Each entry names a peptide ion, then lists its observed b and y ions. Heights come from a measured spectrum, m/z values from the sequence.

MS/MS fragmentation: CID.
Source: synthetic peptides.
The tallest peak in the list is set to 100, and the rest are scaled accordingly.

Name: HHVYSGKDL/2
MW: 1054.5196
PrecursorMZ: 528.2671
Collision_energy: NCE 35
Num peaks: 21
247.129 4 y2
260.142 1 y5++
269.132 1 b4++
275.125 20 b2
341.674 1 y6++
374.194 5 b3
375.224 3 y3
391.208 2 y7++
405.206 11 b7++
432.245 4 y4
459.738 39 y8++
462.720 40 b8++
519.277 100 y5
537.257 3 b4
624.289 4 b5
681.310 3 b6
682.341 12 y6
781.409 27 y7
809.405 8 b7
918.468 4 y8
924.432 1 b8

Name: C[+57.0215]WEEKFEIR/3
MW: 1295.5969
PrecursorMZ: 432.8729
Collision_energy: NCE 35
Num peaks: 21
175.119 15 y1
209.126 1 y3++
282.661 27 y4++
288.203 42 y2
346.708 50 y5++
347.117 50 b2
367.152 10 b5++
411.229 62 y6++
417.246 57 y3
440.687 3 b6++
475.751 100 y7++
476.160 100 b3
505.208 15 b7++
564.314 42 y4
568.790 36 y8++
605.202 24 b4
692.409 2 y5
733.297 7 b5
821.452 1 y6
880.366 1 b6
1009.408 1 b7

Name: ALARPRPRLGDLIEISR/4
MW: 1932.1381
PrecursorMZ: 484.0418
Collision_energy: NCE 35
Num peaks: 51
175.119 3 y1
185.128 1 b2
188.121 1 y3++
222.478 1 b6+++
255.163 1 b5++
256.166 1 b3
262.151 3 y2
306.863 1 b8+++
309.184 1 y5++
333.214 3 b6++
344.558 1 b9+++
363.565 1 b10+++
375.235 10 y3
391.231 1 y10+++
401.907 100 b11+++
412.267 1 b4
423.240 1 y7++
439.602 6 b12+++
451.751 2 y8++
459.791 2 b8++
475.616 7 y12+++
477.297 4 b13+++
504.278 19 y4
507.967 3 y13+++
508.293 3 y9++
509.319 1 b5
516.333 1 b9++
520.311 18 b14+++
544.844 1 b10++
558.005 6 b15+++
583.680 6 y15+++
586.343 1 y10++
587.016 4 b16+++
602.357 5 b11++
617.362 5 y5
621.374 2 y16+++
634.870 3 y11++
658.899 8 b12++
665.421 1 b6
715.441 2 b13++
730.446 17 y6
761.447 1 y13++
762.473 1 b7
779.962 3 b14++
836.504 1 b15++
839.497 1 y14++
845.473 1 y7
902.494 1 y8
931.558 1 y16++
1015.578 1 y9
1088.680 1 b10

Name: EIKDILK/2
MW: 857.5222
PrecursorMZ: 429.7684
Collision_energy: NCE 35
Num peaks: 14
147.113 27 y1
243.134 4 b2
260.197 9 y2
300.174 3 b5++
308.705 8 y5++
365.247 100 y6++
371.229 4 b3
373.281 72 y3
486.256 20 b4
488.308 21 y4
599.340 3 b5
616.403 33 y5
712.424 18 b6
729.487 1 y6

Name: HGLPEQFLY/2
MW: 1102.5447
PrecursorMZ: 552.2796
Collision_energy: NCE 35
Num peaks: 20
182.081 11 y1
195.088 1 b2
203.116 1 b4++
267.637 1 b5++
295.165 8 y2
308.172 2 b3
331.666 1 b6++
405.201 43 b7++
405.224 43 b4
442.234 4 y3
461.743 100 b8++
534.267 4 b5
570.292 1 y4
662.326 12 b6
699.335 1 y5
796.388 2 y6
809.394 40 b7
909.472 1 y7
922.478 40 b8
966.493 1 y8

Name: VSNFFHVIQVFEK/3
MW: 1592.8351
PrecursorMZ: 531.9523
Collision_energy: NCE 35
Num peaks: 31
187.108 9 b2
276.155 1 y2
301.151 1 b3
366.677 2 b6++
382.221 1 y6++
416.211 3 b7++
423.224 2 y3
431.755 1 y7++
448.219 3 b4
472.753 1 b8++
500.285 4 y8++
522.292 3 y4
536.782 1 b9++
573.819 20 y9++
586.317 1 b10++
595.287 1 b5
647.353 22 y10++
650.351 5 y5
659.851 1 b11++
704.375 100 y11++
732.346 2 b6
747.891 85 y12++
763.435 6 y6
831.415 1 b7
862.503 2 y7
944.499 1 b8
999.562 1 y8
1072.557 1 b9
1146.631 1 y9
1171.626 1 b10
1318.694 1 b11

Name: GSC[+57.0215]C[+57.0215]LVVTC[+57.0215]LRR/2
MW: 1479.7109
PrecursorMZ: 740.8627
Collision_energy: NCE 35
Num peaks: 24
305.091 9 b3
331.220 12 y2
402.729 7 y6++
444.304 8 y3
452.263 24 y7++
465.122 12 b4
508.805 20 y8++
578.206 22 b5
588.821 34 y9++
604.335 20 y4
668.836 42 y10++
677.275 42 b6
705.382 47 y5
712.352 100 y11++
776.343 11 b7
804.451 22 y6
877.391 7 b8
903.519 14 y7
1016.603 5 y8
1037.421 4 b9
1150.505 8 b10
1176.634 1 y9
1306.606 89 b11
1336.665 1 y10

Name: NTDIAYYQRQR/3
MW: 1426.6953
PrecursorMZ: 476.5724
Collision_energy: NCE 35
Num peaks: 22
175.119 1 y1
216.098 10 b2
230.143 1 y3++
294.172 1 y4++
303.178 1 y2
331.125 2 b3
375.704 3 y5++
444.209 5 b4
457.236 8 y6++
459.279 4 y3
492.754 22 y7++
515.246 1 b5
549.296 15 y8++
563.270 1 b9++
587.337 1 y4
606.810 100 y9++
627.299 1 b10++
657.333 11 y10++
678.309 1 b6
750.401 1 y5
841.373 1 b7
1097.585 1 y8

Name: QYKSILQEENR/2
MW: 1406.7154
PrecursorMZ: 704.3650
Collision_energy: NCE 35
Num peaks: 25
289.162 34 y2
292.129 6 b2
338.156 1 y5++
367.216 1 b6++
418.204 18 y3
420.224 4 b3
431.245 4 b7++
451.241 2 y7++
507.256 3 b4
547.247 34 y4
558.804 51 y9++
617.309 4 b10++
620.340 10 b5
640.336 26 y10++
675.306 51 y5
733.424 8 b6
788.390 72 y6
861.483 5 b7
901.474 31 y7
988.506 100 y8
990.525 20 b8
1116.601 27 y9
1119.568 10 b9
1233.611 2 b10
1279.664 1 y10

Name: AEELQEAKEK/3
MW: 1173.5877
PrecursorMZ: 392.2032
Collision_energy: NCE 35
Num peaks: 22
147.113 2 y1
201.087 22 b2
238.147 2 y4++
276.155 1 y2
302.669 3 y5++
330.130 4 b3
366.698 4 y6++
404.250 1 y3
423.240 13 y7++
443.214 1 b4
450.227 1 b8++
475.287 4 y4
487.761 100 y8++
514.748 5 b9++
552.283 11 y9++
571.272 1 b5
604.330 1 y5
700.315 1 b6
732.389 1 y6
771.352 1 b7
845.473 1 y7
899.447 1 b8

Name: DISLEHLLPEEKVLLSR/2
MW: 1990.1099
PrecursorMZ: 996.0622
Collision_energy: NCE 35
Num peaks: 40
316.150 1 b3
375.235 1 y3
429.234 1 b4
461.256 1 b8++
487.287 1 y8++
488.319 3 y4
535.814 1 y9++
558.277 2 b5
574.303 1 b10++
587.388 3 y5
592.356 1 y10++
648.898 1 y11++
695.336 15 b6
715.482 5 y6
717.427 11 y12++
752.406 1 b13++
781.949 6 y13++
808.420 38 b7
838.491 4 y14++
844.525 5 y7
865.490 3 b15++
882.007 10 y15++
921.504 44 b8
973.568 8 y8
1018.557 1 b9
1070.620 100 y9
1147.599 2 b10
1183.704 53 y10
1276.642 2 b11
1296.789 23 y11
1404.737 2 b12
1433.848 11 y12
1503.805 2 b13
1562.890 3 y13
1616.889 3 b14
1675.974 1 y14
1729.974 2 b15
1763.006 1 y15
1817.005 1 b16
1876.090 1 y16

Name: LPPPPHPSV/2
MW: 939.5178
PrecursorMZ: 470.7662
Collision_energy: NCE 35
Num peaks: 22
205.118 1 y2
211.144 28 b2
220.119 1 y4++
268.645 1 y5++
302.171 7 y3
308.197 3 b3
317.171 1 y6++
320.184 1 b6++
365.698 68 y7++
368.711 1 b7++
405.250 3 b4
412.227 8 b8++
414.224 58 y8++
439.230 2 y4
502.302 1 b5
536.283 1 y5
633.336 6 y6
639.361 5 b6
730.388 100 y7
736.414 1 b7
823.446 1 b8
827.441 1 y8

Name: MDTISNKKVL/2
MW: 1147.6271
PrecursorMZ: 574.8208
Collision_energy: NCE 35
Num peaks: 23
231.170 7 y2
247.075 8 b2
301.205 1 y5++
344.721 2 y6++
348.122 12 b3
359.265 4 y3
401.263 2 y7++
451.787 55 y8++
459.739 7 b8++
461.206 6 b4
487.360 3 y4
509.273 100 b9++
509.301 100 y9++
548.238 2 b5
601.403 4 y5
662.281 1 b6
688.435 24 y6
790.376 3 b7
801.519 6 y7
902.567 5 y8
918.471 20 b8
1017.540 3 b9
1017.594 3 y9

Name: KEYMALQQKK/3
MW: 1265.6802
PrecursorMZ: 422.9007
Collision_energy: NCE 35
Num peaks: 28
138.108 1 y2++
147.113 7 y1
202.137 1 y3++
211.108 1 b3++
258.145 5 b2
266.166 4 y4++
275.208 2 y2
276.628 1 b4++
312.147 3 b5++
322.708 13 y5++
358.227 3 y6++
368.689 4 b6++
403.266 31 y3
432.718 1 b7++
496.747 3 b8++
505.279 31 y8++
531.325 23 y4
552.249 11 b4
560.795 18 b9++
569.800 100 y9++
623.286 20 b5
644.409 8 y5
715.446 4 y6
736.370 6 b6
846.487 1 y7
864.428 1 b7
992.487 1 b8
1009.550 1 y8